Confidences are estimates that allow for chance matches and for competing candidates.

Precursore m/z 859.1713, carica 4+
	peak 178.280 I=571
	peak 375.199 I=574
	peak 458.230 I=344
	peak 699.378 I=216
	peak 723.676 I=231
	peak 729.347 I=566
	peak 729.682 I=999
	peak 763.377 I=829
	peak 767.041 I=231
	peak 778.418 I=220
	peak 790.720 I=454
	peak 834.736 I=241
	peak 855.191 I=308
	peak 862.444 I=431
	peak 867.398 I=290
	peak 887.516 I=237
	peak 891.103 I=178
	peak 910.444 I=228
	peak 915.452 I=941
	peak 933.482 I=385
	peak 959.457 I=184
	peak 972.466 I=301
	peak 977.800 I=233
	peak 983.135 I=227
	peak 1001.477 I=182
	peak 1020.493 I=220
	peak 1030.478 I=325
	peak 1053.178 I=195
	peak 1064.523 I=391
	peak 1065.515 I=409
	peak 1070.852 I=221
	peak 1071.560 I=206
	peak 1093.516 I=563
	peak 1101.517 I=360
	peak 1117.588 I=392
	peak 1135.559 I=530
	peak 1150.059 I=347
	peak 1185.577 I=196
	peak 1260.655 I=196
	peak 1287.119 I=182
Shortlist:
1. TPGHPEFGHTAGVDATTGPLGQGIAMAVGM[+15.9949]AIAER (0.90)
Modifications: oxidation on M30
Elemental formula: C147H233N43O48S2
Error: +0.2 ppm
Backbone bonds with an ion: 9 of 34
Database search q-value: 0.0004
Protein: Transketolase (tkt, P45694)
Residues: 98-132
Species: Bacillus subtilis
Observed mass: 3432.656 Da
Explained peaks: 375.199 is y3 | 763.377 is y7 | 862.444 is y8 | 933.482 is y9 | 1064.523 is y10 | 1135.559 is y11 | 867.398 is b18^2 | 972.466 is b20^2 | 1093.516 is b23^2 | 729.347 is b23^3 | 1150.059 is b24^2 | 767.041 is b24^3 | 1185.577 is b25^2 | 790.720 is b25^3 | 891.103 is b28^3 | 1020.493 is b32^3 | 699.378 is y7-CH4SO | 1071.560 is y11-CH4SO | 729.682 is b23^3 iso1

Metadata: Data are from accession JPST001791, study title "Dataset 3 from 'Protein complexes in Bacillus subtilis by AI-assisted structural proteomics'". The sample analysed here came from Bacillus subtilis subsp. subtilis str. 168. Experimental condition: strain: 168; material: cells, soluble proteome; treatment: in-cell crosslinking with DSSO; extract: crosslinked peptides enriched by cation exchange and size exclusion chromatography. Enzymatic digestion was performed using trypsin. Acquisition instrument: Orbitrap Fusion Lumos.